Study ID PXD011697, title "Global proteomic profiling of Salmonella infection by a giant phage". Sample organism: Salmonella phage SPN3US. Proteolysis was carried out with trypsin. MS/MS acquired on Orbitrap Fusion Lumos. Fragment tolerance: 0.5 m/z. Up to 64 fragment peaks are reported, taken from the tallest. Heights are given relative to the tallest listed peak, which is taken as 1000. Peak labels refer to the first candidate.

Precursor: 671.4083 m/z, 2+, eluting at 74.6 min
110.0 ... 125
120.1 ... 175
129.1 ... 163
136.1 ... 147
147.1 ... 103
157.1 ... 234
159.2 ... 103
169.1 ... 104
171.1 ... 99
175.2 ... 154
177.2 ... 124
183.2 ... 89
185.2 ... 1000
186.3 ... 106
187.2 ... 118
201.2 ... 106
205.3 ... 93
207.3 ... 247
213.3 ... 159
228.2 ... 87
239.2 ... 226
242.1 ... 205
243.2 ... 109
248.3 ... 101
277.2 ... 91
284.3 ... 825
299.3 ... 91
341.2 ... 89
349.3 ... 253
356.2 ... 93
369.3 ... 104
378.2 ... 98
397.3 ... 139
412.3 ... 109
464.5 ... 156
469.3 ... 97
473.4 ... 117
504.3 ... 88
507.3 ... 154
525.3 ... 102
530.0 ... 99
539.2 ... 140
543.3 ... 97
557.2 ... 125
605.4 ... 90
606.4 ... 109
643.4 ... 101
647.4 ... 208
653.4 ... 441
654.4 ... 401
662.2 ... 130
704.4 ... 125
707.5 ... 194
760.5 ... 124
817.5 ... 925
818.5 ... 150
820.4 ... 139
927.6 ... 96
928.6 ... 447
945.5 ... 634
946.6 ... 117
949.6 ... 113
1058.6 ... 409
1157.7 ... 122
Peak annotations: 129.1 -> y1-H2O, 147.1 -> y1, 157.1 -> a2, 185.2 -> b2, 248.3 -> y2, 284.3 -> b3, 349.3 -> y3, 369.3 -> a4, 397.3 -> b4, 473.4 -> y9²⁺, 507.3 -> b5-H2O, 525.3 -> b5, 530.0 -> y10²⁺, 647.4 -> y6, 760.5 -> y7, 817.5 -> y8, 818.5 -> y8 M+1, 928.6 -> y9-NH3, 945.5 -> y9, 946.6 -> y9 M+1, 1058.6 -> y10, 1157.7 -> y11
Assignment: IAVLQGINALTTK 0.99
Modified residues: none; Chemical formula: C60H108N16O18; Calculated monoisotopic mass: 1340.8028 Da; Precursor error: -0.5 ppm; Share of listed intensity explained: 53%; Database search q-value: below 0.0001; Protein: Uncharacterized protein (SPN3US_0070, G5DEG3); Taxon: Salmonella phage; Precursor neutral mass: 1340.802 Da